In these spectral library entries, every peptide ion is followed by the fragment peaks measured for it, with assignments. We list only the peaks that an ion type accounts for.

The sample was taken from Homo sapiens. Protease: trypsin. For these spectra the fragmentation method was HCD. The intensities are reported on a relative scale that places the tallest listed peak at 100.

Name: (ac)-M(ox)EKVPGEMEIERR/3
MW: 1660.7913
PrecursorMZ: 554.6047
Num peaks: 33
102.055 6 immonium E
155.082 5 internal-PG
162.058 3 a1
166.114 7 y2(2+)
175.119 9 y1
190.053 41 b1
240.135 16 internal-EK-18
255.099 4 b2-64
258.145 9 internal-EK
284.125 3 internal-PGE
287.180 3 y4(2+)
331.223 3 y2
357.215 4 internal-EKV
383.193 7 b3-64
417.221 5 y6(2+)
447.195 3 b3
460.266 3 y3
510.256 3 y8(2+)
533.271 47 precursor-64(3+)
546.258 9 b4
548.609 3 precursor-18(3+)
548.942 4 precursor-18(3+) 13C
550.262 7 y9-17(2+)
558.776 100 y9(2+)
573.350 3 y4
599.809 4 y10-17(2+)
608.310 41 y10(2+)
672.359 22 y11(2+)
685.373 3 y5-17
727.886 4 y12-18(2+)
728.384 6 y12-18(2+) 13C
736.880 28 y12(2+)
816.413 3 y6-17
Certainty: very high, 99%

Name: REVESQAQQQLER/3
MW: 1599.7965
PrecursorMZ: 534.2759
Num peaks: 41
175.120 40 y1
198.088 12 internal-SQ-18
200.104 17 internal-QA
216.099 12 internal-SQ
257.125 8 internal-QQ
269.124 6 b2-17
286.152 13 b2
292.146 9 b5-18(2+)
301.153 6 b5(2+)
304.162 27 y2
328.184 8 y5-18(2+)
356.176 16 b6-18(2+)
357.226 8 a3
365.181 5 b6(2+)
385.221 29 b3
391.695 5 b7-18(2+)
392.211 13 y6-18(2+)
400.700 11 b7(2+)
417.247 41 y3
486.269 11 a4
514.264 90 b4
527.297 9 y4-18
528.281 14 y4-17
545.306 58 y4
573.301 8 a5
583.286 37 b5-18
601.299 42 b5
655.354 16 y5-18
656.340 33 y5-17
673.365 100 y5
701.360 21 a6
711.344 7 b6-18
712.335 6 b6-17
729.355 99 b6
772.397 30 a7
784.397 36 y6-17
800.392 45 b7
801.419 65 y6
872.460 43 y7
900.456 6 a8
928.450 19 b8
Certainty: very high, 99%

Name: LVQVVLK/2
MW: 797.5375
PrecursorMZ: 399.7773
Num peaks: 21
129.103 19 y1-18
130.087 12 y1-17
147.113 22 y1
171.150 1 internal-VV-28
185.165 100 a2
199.144 1 internal-VV
200.140 6 internal-VQ-28
213.160 16 b2
228.135 27 internal-VQ
242.187 6 y2-18
260.198 23 y2
327.203 26 internal-VQV
341.220 7 b3
359.266 23 y3
422.277 7 b4-18
426.271 2 internal-VQVV
440.289 14 b4
458.337 12 y4
569.369 42 y5-17
586.394 37 y5
685.465 18 y6
Certainty: very high, 99%